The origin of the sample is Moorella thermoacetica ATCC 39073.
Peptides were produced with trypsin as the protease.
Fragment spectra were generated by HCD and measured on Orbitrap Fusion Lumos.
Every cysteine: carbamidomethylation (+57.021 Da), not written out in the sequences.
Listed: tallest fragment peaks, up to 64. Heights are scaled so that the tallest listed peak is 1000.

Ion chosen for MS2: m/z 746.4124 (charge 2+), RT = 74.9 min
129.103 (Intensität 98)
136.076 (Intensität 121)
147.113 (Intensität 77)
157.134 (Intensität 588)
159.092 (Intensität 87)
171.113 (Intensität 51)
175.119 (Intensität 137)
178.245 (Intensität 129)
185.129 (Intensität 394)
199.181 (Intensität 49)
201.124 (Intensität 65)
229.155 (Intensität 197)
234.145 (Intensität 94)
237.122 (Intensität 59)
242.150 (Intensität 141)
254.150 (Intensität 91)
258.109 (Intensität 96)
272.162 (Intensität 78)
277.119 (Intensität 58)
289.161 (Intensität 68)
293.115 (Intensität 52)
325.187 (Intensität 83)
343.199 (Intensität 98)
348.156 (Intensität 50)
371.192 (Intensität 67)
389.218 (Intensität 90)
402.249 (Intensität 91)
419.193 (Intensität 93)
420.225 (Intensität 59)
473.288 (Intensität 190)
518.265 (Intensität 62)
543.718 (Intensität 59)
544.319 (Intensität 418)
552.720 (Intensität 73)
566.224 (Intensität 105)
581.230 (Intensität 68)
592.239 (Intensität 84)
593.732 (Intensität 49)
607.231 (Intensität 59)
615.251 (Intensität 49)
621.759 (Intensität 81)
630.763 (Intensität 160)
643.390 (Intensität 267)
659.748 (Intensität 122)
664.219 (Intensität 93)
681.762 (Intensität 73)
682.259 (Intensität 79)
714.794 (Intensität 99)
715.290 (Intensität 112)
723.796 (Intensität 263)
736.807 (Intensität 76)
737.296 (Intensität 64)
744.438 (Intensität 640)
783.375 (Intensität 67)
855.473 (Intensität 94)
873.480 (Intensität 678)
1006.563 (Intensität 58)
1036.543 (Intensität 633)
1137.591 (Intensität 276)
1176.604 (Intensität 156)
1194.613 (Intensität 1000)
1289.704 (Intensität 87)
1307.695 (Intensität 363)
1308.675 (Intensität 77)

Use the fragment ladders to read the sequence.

From precursor m/z 746.4124 and charge 2+, the neutral mass comes to 1490.810 Da.

y series read C-terminus first; origin at water plus a proton (19.018):
y1 175.119: +156.101 = R
y2 289.161: +114.042 = N
y3 402.249: +113.088 = L/I
y4 473.288: +71.039 = A
y5 544.319: +71.031 = A
y6 643.390: +99.071 = V
y7 744.438: +101.048 = T
y8 873.480: +129.042 = E
y9 1036.543: +163.063 = Y
y10 1137.591: +101.048 = T
y11 1194.613: +57.022 = G
y12 1307.695: +113.082 = L/I
MH+ - last y ion: 184.12 = maybe A + L/I; order not shown

These steps get as far as <184.12>LGTYETVAALNR, leaving the gaps open. L is written for L/I.

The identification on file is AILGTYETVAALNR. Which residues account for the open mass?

AI accounts for the 184.12 gap (calc. 184.121).
The whole peptide comes to 1490.809 Da, against 1490.810 measured.

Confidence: almost certain
Peaks accounted for: 175.119 = y1; 289.161 = y2; 402.249 = y3; 473.288 = y4; 544.319 = y5; 643.390 = y6; 744.438 = y7; 873.480 = y8; 1036.543 = y9; 1137.591 = y10; 1194.613 = y11; 1307.695 = y12; 185.129 = b2; 855.473 = y8-H2O; 1176.604 = y11-H2O; 157.134 = a2; 171.113 = internal-LG; 201.124 = internal-TV; 242.150 = internal-VAA; 254.150 = internal-LGT-H2O; 272.162 = internal-LGT; 293.115 = internal-YE; 343.199 = internal-TVAA; 136.076 = imm. Y